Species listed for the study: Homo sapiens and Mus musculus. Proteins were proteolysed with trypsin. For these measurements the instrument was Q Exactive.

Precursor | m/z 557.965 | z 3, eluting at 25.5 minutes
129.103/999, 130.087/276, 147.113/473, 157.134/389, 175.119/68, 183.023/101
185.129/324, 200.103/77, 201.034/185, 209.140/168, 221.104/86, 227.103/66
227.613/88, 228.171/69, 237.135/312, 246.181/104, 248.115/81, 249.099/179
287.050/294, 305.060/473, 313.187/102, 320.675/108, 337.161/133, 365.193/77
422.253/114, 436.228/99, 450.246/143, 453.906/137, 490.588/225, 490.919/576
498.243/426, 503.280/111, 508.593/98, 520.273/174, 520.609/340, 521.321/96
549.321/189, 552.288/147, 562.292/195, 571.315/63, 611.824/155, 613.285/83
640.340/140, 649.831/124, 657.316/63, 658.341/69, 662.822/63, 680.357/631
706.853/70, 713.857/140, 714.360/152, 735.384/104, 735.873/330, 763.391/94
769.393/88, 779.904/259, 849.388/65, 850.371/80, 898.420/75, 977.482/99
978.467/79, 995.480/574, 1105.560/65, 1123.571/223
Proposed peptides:
1) LAQHVKPEEHEQVK [0.99]
PTMs: none; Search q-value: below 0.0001; Source protein: Uveal autoantigen with coiled-coil domains and ankyrin repeats (UACA, Q9BZF9); Residues: 678-691; Organism: Homo sapiens; Observed mass: 1670.873 Da
Ions assigned:
  147.113 y1
  246.181 y2
  503.280 y4
  640.340 y5
  320.675 y5²⁺
  769.393 y6
  898.420 y7
  995.480 y8
  498.243 y8²⁺
  1123.571 y9
  562.292 y9²⁺
  611.824 y10²⁺
  680.357 y11²⁺
  453.906 y11³⁺
  779.904 y13²⁺
  520.273 y13³⁺
  185.129 b2
  313.187 b3
  450.246 b4
  549.321 b5
  649.831 b11²⁺
  713.857 b12²⁺
  763.391 b13²⁺
  129.103 y1-H2O
  130.087 y1-NH3
  228.171 y2-H2O
  977.482 y8-H2O
  1105.560 y9-H2O
  735.384 y12-H2O²⁺
  735.873 y12-NH3²⁺
  157.134 a2
  422.253 a4
  521.321 a5
  552.288 parent-NH3³⁺
  200.103 internal AQ
  209.140 internal HV-CO
  227.103 internal PE
  237.135 internal HV
  337.161 internal AQH
  365.193 internal QHV
  436.228 internal AQHV
  714.360 b12²⁺+i